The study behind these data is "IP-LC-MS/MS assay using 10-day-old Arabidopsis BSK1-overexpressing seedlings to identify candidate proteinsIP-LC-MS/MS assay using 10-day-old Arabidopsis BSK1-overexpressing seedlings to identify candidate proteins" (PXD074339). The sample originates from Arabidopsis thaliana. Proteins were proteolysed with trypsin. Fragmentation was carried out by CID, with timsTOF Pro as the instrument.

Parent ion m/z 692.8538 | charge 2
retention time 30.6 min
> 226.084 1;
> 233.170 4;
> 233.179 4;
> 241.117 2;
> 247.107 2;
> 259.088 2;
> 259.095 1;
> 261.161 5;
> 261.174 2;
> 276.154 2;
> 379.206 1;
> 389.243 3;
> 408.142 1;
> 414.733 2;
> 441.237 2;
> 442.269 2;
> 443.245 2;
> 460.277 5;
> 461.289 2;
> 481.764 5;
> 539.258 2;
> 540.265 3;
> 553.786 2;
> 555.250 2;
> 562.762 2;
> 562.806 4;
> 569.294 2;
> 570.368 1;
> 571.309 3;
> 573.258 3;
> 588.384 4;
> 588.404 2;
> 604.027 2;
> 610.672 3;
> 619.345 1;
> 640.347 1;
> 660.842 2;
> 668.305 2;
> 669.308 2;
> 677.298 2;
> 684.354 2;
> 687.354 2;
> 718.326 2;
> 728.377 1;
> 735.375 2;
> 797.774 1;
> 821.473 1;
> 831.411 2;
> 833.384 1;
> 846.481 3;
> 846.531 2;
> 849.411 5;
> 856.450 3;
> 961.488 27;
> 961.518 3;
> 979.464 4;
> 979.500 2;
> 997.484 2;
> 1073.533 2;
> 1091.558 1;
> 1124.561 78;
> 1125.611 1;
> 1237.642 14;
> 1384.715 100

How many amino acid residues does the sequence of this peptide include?
A total of 11 residues.

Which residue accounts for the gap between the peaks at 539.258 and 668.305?
Spacing 129.047 -> glutamate (E), residue mass 129.043.

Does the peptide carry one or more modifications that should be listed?
No, nothing to report.

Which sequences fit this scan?
- FIYDEEKALEK 99%

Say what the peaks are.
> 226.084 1 [none];
> 233.170 4 [a2];
> 233.179 4 [none];
> 241.117 2 [none];
> 247.107 2 [none];
> 259.088 2 [none];
> 259.095 1 [int EE];
> 261.161 5 [b2];
> 261.174 2 [none];
> 276.154 2 [y2];
> 379.206 1 [none];
> 389.243 3 [y3];
> 408.142 1 [int YDE];
> 414.733 2 [y7-H2O²⁺];
> 441.237 2 [none];
> 442.269 2 [y4-H2O];
> 443.245 2 [y4-NH3];
> 460.277 5 [y4];
> 461.289 2 [none];
> 481.764 5 [none];
> 539.258 2 [b4];
> 540.265 3 [none];
> 553.786 2 [y9-H2O²⁺];
> 555.250 2 [none];
> 562.762 2 [none];
> 562.806 4 [none];
> 569.294 2 [none];
> 570.368 1 [y5-H2O];
> 571.309 3 [none];
> 573.258 3 [none];
> 588.384 4 [y5];
> 588.404 2 [none];
> 604.027 2 [none];
> 610.672 3 [none];
> 619.345 1 [none];
> 640.347 1 [none];
> 660.842 2 [none];
> 668.305 2 [b5];
> 669.308 2 [none];
> 677.298 2 [none];
> 684.354 2 [precursor-NH3²⁺];
> 687.354 2 [none];
> 718.326 2 [none];
> 728.377 1 [none];
> 735.375 2 [none];
> 797.774 1 [none];
> 821.473 1 [none];
> 831.411 2 [none];
> 833.384 1 [none];
> 846.481 3 [none];
> 846.531 2 [none];
> 849.411 5 [none];
> 856.450 3 [none];
> 961.488 27 [y8];
> 961.518 3 [none];
> 979.464 4 [b8-NH3];
> 979.500 2 [none];
> 997.484 2 [none];
> 1073.533 2 [none];
> 1091.558 1 [b9-H2O];
> 1124.561 78 [y9];
> 1125.611 1 [none];
> 1237.642 14 [y10];
> 1384.715 100 [precursor]

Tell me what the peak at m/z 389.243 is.
The annotation at m/z 389.243 is y3, which stands for the last 3 residues (LEK), charge 1+.

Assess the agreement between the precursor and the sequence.
The m/z calculates to 692.8534, so the error is +0.6 ppm.